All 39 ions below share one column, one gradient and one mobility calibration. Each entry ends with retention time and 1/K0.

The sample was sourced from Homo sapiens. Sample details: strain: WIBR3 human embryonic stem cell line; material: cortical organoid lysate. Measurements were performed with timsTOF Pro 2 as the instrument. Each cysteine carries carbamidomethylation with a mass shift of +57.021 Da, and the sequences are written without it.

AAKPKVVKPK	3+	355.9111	2.3	0.705
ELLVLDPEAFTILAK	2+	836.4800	94.5	1.040
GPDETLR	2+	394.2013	8.4	0.715
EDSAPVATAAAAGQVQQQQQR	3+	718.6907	30.2	0.957
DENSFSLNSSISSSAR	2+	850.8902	44.4	1.030
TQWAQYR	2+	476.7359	18.2	0.788
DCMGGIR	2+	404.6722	9.7	0.721
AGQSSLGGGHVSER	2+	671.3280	6.7	0.958
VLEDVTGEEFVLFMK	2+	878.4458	80.9	1.055
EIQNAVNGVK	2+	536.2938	16.5	0.838
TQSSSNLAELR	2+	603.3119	20.5	0.897
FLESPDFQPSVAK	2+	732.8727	50.0	0.960
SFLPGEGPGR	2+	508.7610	30.3	0.803
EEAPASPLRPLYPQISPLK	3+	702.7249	59.7	0.880
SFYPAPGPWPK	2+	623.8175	52.0	0.889
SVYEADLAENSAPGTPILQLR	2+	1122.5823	64.9	1.214
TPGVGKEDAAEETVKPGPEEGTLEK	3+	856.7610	29.1	0.961
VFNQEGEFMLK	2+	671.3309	49.5	0.929
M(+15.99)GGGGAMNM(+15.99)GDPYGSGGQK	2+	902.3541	15.1	1.006
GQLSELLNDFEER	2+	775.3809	69.3	0.971
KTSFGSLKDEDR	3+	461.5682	10.9	0.794
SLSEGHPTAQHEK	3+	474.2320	3.7	0.708
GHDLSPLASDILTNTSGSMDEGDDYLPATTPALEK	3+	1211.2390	76.1	1.130
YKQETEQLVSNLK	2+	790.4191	31.8	0.993
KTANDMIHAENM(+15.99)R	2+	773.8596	9.0	0.957
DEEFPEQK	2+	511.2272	16.2	0.816
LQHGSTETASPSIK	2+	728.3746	10.2	0.962
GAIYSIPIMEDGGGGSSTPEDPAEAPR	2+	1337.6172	62.9	1.244
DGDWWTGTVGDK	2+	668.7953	51.9	0.885
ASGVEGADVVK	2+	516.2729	16.4	0.827
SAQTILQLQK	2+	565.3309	35.0	0.875
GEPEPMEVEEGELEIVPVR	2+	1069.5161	67.2	1.140
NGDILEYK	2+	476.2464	27.4	0.776
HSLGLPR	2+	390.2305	18.1	0.725
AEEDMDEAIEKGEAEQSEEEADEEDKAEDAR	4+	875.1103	42.5	1.016
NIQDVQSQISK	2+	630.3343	26.2	0.893
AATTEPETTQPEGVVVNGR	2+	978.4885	31.5	1.105
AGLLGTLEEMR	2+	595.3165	60.6	0.897
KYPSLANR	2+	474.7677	10.3	0.782